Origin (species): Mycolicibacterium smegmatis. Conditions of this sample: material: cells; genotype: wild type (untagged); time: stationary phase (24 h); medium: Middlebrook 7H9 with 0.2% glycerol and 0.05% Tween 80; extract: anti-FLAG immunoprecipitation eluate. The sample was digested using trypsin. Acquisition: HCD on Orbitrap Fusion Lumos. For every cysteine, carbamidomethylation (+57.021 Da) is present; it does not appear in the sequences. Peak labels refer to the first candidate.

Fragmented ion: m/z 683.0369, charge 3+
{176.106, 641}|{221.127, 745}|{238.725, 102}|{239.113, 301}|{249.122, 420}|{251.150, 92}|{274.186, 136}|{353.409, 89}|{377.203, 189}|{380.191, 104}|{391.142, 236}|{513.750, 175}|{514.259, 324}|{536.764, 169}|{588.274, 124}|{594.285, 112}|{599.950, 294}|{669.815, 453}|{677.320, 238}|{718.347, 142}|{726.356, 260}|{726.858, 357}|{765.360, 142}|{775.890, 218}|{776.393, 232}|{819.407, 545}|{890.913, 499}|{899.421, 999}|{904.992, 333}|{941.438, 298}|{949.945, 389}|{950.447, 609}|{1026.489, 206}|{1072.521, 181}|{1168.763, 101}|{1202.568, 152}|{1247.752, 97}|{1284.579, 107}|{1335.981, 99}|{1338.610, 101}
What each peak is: 239.113 = b2, 274.186 = y2, 513.750 = y10²⁺, 514.259 = y5-NH3, 904.992 = y17²⁺, 1026.489 = y10
Possible identities:
- THLDTVLLKHAESAGAEVR: possible, 60%
- something else: possible, 40%
Precursor neutral mass: 2046.089 Da